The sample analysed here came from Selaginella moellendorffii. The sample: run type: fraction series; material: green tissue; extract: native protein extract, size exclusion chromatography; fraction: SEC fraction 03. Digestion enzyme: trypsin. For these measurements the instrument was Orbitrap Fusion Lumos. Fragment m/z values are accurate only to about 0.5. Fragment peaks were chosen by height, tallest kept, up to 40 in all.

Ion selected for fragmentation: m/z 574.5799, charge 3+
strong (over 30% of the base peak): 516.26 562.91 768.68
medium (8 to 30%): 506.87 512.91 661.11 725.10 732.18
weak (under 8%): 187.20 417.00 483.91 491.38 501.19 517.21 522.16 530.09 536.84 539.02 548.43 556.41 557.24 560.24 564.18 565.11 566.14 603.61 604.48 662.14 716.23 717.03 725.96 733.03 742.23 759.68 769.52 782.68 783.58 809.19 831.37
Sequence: DASQDFEEVGHSDSAK
Estimated confidence: 0.90
Calculated monoisotopic mass: 1720.7176 Da
Mass error: +0.1 ppm
Explained intensity: 23%
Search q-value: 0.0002
Labelled peaks:
603.61: y11^2
661.11: y12^2
725.10: y13^2
768.68: y14^2
512.91: y14^3